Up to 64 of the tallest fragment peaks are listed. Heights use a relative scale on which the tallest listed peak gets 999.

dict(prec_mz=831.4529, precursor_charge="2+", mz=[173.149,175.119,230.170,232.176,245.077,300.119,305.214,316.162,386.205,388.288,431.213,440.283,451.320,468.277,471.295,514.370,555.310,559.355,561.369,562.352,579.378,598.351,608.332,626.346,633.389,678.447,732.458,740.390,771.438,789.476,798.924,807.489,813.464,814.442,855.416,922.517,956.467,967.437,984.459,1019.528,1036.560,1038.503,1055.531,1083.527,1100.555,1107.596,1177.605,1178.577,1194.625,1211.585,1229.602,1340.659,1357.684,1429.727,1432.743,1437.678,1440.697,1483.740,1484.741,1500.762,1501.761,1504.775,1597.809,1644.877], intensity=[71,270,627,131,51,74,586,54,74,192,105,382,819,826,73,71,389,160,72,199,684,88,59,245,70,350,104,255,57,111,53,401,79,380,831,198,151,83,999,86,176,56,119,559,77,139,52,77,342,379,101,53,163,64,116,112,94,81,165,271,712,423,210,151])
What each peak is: y1 451.320, y2 579.378, y3 678.447, y4 807.489, y5 922.517, y6 1036.560, y7 1107.596, y8 1194.625, b1 468.277, b2 555.310, b3 626.346, b4 740.390, b5 855.416, b6 984.459, b7 1083.527, b8 1211.585, y2-H2O 561.369, y2-NH3 562.352, y4-H2O 789.476, y6-NH3 1019.528, y8-NH3 1177.605, b3-H2O 608.332, b6-NH3 967.437, a1 440.283, a3 598.351, a6 956.467, a7 1055.531, int(DE) 245.077, intact tag 305.214
Match: [+304.2071]-YSANDEVQK[+304.2071]
Match confidence: almost certain, 99%
Modified residues: a TMTpro tag on the N-terminus and a TMTpro tag on K9 | Mass error: -0.3 ppm | Share of listed intensity explained: 63% | Protein's organism: Mus musculus | Precursor neutral mass: 1660.891 Da

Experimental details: The sample is from Mus musculus. Recorded for this sample: strain: C57BL/6J; genotype: wild type; mixed in run: ages 6, 15, 24 and 30 months. Proteins were subjected to digestion with trypsin. Spectra were acquired on Orbitrap Fusion Lumos.